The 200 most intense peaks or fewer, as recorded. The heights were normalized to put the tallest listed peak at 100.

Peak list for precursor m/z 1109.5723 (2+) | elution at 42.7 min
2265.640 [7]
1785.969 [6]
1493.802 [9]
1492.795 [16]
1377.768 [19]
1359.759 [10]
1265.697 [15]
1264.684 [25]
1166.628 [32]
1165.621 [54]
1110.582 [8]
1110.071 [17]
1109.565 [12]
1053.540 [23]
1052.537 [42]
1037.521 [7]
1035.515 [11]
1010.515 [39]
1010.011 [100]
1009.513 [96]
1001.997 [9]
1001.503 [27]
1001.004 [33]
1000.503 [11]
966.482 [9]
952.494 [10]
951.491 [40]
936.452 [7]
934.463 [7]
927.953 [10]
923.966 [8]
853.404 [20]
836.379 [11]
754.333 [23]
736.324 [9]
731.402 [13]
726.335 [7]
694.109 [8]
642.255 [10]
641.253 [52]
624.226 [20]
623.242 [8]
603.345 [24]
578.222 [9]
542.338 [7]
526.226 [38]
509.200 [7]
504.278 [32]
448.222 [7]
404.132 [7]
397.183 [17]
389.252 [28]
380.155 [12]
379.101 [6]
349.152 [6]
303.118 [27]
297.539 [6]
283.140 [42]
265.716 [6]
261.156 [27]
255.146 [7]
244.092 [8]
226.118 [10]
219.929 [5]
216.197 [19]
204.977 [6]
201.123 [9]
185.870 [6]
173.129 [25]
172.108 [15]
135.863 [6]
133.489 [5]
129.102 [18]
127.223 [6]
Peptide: SLPGQNEDLVLTGYQVDKNK 99%
Mods: none
Molecular formula: C96H156N26O34
Calculated monoisotopic mass: 2217.1277 Da
Matched intensity: 77%
Bonds covered: 12 of 19
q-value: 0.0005
Peaks accounted for: 129.10 -> y1-H2O, 173.13 -> a2, 201.12 -> b2, 244.09 -> internal-NE, 261.16 -> y2, 283.14 -> internal-PGQ, 349.15 -> internal-GYQ, 389.25 -> y3, 397.18 -> internal-PGQN, 448.22 -> internal-GYQV, 504.28 -> y4, 526.23 -> internal-PGQNE, 603.35 -> y5, 641.25 -> internal-PGQNED, 642.26 -> internal-PGQNED M+1, 726.34 -> b7, 731.40 -> y6, 923.97 -> y16-NH3++, 934.46 -> y8-NH3, 936.45 -> b9-H2O, 951.49 -> y8, 952.49 -> y8 M+1, 1000.50 -> y18-H2O++, 1001.00 -> y18-NH3++, 1001.50 -> y18-NH3++ M+1, 1002.00 -> y18-NH3++ M+2, 1009.51 -> y18++, 1010.01 -> y18++ M+1, 1010.52 -> y18++ M+2, 1035.52 -> b10-H2O, 1052.54 -> y9, 1053.54 -> y9 M+1, 1109.57 -> precursor++, 1110.07 -> precursor++ M+1, 1110.58 -> precursor++ M+2, 1165.62 -> y10, 1166.63 -> y10 M+1, 1264.68 -> y11, 1265.70 -> y11 M+1, 1359.76 -> y12-H2O, 1377.77 -> y12, 1492.80 -> y13, 1493.80 -> y13 M+1

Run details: The material is from Homo sapiens. For digestion, trypsin was used. Instrument: Q Exactive HF-X, HCD.